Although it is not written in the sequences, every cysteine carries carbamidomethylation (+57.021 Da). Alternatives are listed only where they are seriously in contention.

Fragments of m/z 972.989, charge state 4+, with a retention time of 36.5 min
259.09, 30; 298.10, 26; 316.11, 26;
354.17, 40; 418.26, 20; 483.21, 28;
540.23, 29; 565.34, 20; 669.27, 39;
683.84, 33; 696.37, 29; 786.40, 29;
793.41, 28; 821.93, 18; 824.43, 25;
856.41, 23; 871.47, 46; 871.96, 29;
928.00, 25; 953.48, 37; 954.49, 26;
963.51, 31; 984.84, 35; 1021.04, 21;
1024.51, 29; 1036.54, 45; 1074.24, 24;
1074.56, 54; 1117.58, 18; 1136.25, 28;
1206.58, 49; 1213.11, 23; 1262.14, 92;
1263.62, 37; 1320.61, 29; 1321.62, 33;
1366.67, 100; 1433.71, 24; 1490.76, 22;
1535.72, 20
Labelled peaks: 418.26 [y4], 565.34 [y5 +F], 696.37 [y6 +M], 824.43 [y7 +Q], 953.48 [y8 +E], 1024.51 [y9 +A], 1366.67 [y13], 683.84 [y13²⁺], 1036.54 [y29³⁺], 1074.24 [y30³⁺ +L], 1136.25 [y32³⁺ +GE], 354.17 [b3 +[-17.0265]-QLE], 483.21 [b4 +E], 540.23 [b5 +G], 669.27 [b6 +E], 1262.14 [b23²⁺], 259.09 [int(EE)], 298.10 [int(EEG-H2O)], 316.11 [int(EEG)], 1074.56 [y30³⁺ iso1]
Match: [-17.0265]-QLEEGELGVVERPEPAQIEHSLVPSSAAEQMFALSK
Confidence: very likely, 90%
Calculated mass: 3887.9251 Da; Matched intensity: 57%; From protein: DUF2058 family protein (MXAN_1417, Q1DCE9); Taxon: Myxococcus xanthus; Observed mass: 3887.927 Da; Residues whose order the peaks leave open: Q1-E3, G8-V23, P24-A27, A33-K36

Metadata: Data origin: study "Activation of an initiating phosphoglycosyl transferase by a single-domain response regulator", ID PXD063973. Origin (species): Myxococcus xanthus DK 1622. Experimental condition: strain: DK1622 background; material: cells. Proteins were subjected to digestion with trypsin. Acquisition details: instrument Orbitrap Exploris 480, fragmentation HCD.